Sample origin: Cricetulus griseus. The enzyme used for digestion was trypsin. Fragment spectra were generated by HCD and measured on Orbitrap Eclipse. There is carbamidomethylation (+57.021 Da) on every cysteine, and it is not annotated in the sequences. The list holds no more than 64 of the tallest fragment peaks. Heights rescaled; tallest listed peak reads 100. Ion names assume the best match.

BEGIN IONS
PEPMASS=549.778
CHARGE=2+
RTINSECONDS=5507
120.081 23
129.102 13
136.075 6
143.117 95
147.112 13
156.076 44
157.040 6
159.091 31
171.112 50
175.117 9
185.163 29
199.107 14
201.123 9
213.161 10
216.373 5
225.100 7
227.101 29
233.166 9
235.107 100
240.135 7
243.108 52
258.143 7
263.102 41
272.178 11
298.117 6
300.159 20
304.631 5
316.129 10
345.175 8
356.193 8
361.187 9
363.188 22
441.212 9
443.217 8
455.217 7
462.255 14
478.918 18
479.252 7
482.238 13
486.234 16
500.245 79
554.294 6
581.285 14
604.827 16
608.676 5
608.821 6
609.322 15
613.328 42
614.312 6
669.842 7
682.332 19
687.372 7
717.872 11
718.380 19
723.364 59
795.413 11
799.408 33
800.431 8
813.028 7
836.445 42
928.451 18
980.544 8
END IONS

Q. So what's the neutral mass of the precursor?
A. Neutral mass = 2 × (m/z − 1.00728) = 1097.541 Da.

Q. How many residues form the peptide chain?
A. 9 residues long.

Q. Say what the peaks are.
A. y1 = 147.112 | y3 = 363.188 | y4 = 462.255 | y5 = 609.322 | y6 = 723.364 | y7 = 836.445 | b2 = 263.102 | y1-H2O = 129.102 | y2-H2O = 258.143 | y3-H2O = 345.175 | a2 = 235.107 | internal NFV = 361.187 | F immonium = 120.081

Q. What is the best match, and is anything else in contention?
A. DFINFVSEK
Conf.: good, 90%